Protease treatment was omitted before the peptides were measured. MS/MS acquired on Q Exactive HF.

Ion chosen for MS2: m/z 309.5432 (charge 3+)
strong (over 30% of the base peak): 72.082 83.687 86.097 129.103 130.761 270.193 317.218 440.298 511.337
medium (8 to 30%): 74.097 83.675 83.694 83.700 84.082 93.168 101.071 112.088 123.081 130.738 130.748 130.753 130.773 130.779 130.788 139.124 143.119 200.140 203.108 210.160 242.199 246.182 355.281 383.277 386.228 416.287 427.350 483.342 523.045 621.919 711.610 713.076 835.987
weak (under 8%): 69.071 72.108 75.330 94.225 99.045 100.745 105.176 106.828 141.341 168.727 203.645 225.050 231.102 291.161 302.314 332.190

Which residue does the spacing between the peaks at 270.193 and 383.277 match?
Here the gap is 113.084, a match for leucine or isoleucine (L/I) with its residue mass of 113.084.

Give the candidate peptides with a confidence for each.
RILGAVAKV - 99%

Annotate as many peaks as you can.
V immonium (72.08), K-17 immonium (84.08), L/I immonium (86.10), R-17 immonium (112.09), int. AK (200.14), a2 (242.20), y2 (246.18), b2 (270.19), y3 (317.22), a3 (355.28), b3 (383.28), y4 (416.29), b4 (440.30), a5 (483.34), b5 (511.34)

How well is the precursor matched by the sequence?
The deviation from the calculated m/z of 309.5430 is +0.5 ppm.